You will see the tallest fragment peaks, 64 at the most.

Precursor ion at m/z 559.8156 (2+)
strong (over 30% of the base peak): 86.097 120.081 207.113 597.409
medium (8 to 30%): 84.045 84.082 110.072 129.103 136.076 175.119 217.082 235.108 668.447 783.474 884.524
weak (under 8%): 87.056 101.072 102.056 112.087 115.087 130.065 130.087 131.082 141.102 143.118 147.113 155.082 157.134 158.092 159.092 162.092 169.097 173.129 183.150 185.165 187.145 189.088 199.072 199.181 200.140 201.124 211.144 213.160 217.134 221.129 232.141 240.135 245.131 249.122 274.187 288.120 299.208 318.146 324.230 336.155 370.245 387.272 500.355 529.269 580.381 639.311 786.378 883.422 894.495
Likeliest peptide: SFTDAPILVR
Estimated probability: 0.99
Theoretical neutral mass: 1117.6132 Da | Precursor mass error: +3.1 ppm | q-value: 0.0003
Interpreted peaks: {"175.119": "y1", "274.187": "y2", "387.272": "y3", "500.355": "y4", "597.409": "y5", "299.208": "y5++", "668.447": "y6", "783.474": "y7", "884.524": "y8", "235.108": "b2", "336.155": "b3", "158.092": "y1-NH3", "370.245": "y3-NH3", "580.381": "y5-NH3", "318.146": "b3-H2O", "207.113": "a2", "141.102": "int. AP-CO", "169.097": "int. AP", "183.150": "int. PI-CO", "185.165": "int. LV-CO", "189.088": "int. TD-CO", "199.072": "int. TD-H2O", "211.144": "int. PI", "213.160": "int. LV", "217.082": "int. TD", "221.129": "int. FT-CO", "249.122": "int. FT", "288.120": "int. TDA", "324.230": "int. PIL", "86.097": "imm L/I", "112.087": "imm R-NH3", "120.081": "imm F"}

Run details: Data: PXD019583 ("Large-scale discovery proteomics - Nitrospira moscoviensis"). Sample: Nitrospira moscoviensis. Conditions of this sample: strain: M-1; genome: NZ_CP011801.1; material: cells; medium: NOB mineral salts medium with nitrite; setting: membrane bioreactor, steady state; extract: membrane protein fraction (DDM solubilised). Cleavage enzyme: trypsin. The instrument used was Q Exactive.